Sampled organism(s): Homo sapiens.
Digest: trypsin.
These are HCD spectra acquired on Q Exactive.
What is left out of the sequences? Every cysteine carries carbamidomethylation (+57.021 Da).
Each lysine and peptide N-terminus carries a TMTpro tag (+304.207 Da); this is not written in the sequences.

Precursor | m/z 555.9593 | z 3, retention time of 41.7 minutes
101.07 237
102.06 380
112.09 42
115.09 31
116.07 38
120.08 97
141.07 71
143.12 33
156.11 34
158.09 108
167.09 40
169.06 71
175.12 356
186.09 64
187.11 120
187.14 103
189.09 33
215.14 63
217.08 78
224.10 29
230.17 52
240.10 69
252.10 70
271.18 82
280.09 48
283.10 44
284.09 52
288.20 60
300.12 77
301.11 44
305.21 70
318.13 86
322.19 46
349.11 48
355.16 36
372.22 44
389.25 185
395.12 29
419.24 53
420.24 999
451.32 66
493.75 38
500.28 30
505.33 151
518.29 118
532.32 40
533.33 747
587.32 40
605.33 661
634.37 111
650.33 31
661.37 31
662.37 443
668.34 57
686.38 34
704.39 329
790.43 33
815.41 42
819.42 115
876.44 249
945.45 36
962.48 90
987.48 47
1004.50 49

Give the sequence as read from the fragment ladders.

The neutral mass of the precursor (m/z 555.9593, 3+) is 1664.856 Da.

We read the y series from the C-terminus, starting from water plus a proton (19.018):
y1 175.12: +156.10 = R
y2 288.20: +113.08 = L/I
y3 389.25: +101.05 = T
y4 518.29: +129.04 = E
y5 605.33: +87.04 = S
y6 704.39: +99.06 = V
y7 819.42: +115.03 = D
y8 876.44: +57.02 = G
y9 1004.50: +128.06 = Q
MH+ exceeds the last y ion by 661.36, corresponding to a stretch of undetermined residues

From a start of one proton (1.007), the b ions read from the N-terminal end:
b1 420.24: +419.23 = D with the terminal +304.21
b2 533.33: +113.09 = L/I
b3 662.37: +129.04 = E
b4 790.43: +128.06 = Q
b6 962.48: +172.05 = a gap that could be D + G

The peptide assignment is DLEQGDVSETIR, for which the calculated mass is 1664.854 Da. The mass differences alone cannot distinguish L from I.

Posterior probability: 99%
Matched peaks:
m/z 101.07: Q immonium
m/z 102.06: E immonium
m/z 112.09: R-NH3 immonium
m/z 158.09: y1-NH3
m/z 175.12: y1
m/z 186.09: internal-QG
m/z 187.11: internal-VS
m/z 187.14: internal-TI-CO
m/z 189.09: internal-SE-CO
m/z 215.14: internal-TI
m/z 217.08: internal-SE
m/z 271.18: y2-NH3
m/z 288.20: y2
m/z 300.12: internal-SET-H2O
m/z 301.11: internal-QGD
m/z 305.21: whole tag
m/z 318.13: internal-SET
m/z 372.22: y3-NH3
m/z 389.25: y3
m/z 420.24: b1
m/z 493.75: y9-H2O^2
m/z 500.28: y4-H2O
m/z 505.33: a2
m/z 518.29: y4
m/z 533.33: b2
m/z 587.32: y5-H2O
m/z 605.33: y5
m/z 634.37: a3
m/z 662.37: b3
m/z 686.38: y6-H2O
m/z 704.39: y6
m/z 790.43: b4
m/z 819.42: y7
m/z 876.44: y8
m/z 945.45: b6-NH3
m/z 962.48: b6
m/z 987.48: y9-NH3
m/z 1004.50: y9